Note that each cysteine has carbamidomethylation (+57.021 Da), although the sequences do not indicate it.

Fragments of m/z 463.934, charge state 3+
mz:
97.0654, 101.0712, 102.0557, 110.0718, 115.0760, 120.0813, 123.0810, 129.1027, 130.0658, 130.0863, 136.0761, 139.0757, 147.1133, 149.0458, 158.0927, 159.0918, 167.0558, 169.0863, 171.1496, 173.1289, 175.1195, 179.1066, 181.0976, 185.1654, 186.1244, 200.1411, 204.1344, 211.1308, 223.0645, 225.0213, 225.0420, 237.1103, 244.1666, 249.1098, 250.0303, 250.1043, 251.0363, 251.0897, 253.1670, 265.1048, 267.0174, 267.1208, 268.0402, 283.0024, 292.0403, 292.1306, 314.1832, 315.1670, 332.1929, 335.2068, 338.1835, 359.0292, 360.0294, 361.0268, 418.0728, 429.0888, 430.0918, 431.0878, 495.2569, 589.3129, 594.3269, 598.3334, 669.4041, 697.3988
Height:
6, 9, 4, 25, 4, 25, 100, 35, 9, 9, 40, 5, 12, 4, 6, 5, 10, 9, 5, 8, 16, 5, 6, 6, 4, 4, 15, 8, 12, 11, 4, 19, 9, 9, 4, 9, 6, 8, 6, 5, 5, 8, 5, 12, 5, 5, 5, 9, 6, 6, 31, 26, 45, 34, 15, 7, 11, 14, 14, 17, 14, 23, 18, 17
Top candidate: VIRDNVVVYQGK
Reliability: 99%
PTMs: none
Molecular formula: C62H104N18O18
Calculated mass: 1388.7776 Da
Explained intensity: 30%
Bonds covered: 8 of 11
From protein: Translation initiation factor IF-2 (infB, A0A0K2GJQ7)
Peak identities: {"imm. Q": 101.0712, "y1-H2O": 129.1027, "y1-NH3": 130.0863, "imm. Y": 136.0761, "y1": 147.1133, "a2": 185.1654, "y2-H2O": 186.1244, "y2": 204.1344, "y3-H2O": 314.1832, "y3-NH3": 315.1670, "y3": 332.1929, "y4": 495.2569, "y10^2": 589.3129, "y5": 594.3269, "b5": 598.3334, "a6": 669.4041, "b6": 697.3988}

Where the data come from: The sample was taken from Nitrospira moscoviensis. Sample conditions: strain: M-1; genome: NZ_CP011801.1; material: cells; medium: NOB mineral salts medium with nitrite; setting: membrane bioreactor, steady state; extract: membrane protein fraction (DDM solubilised). Enzyme used for proteolysis: trypsin. Data acquired on Q Exactive.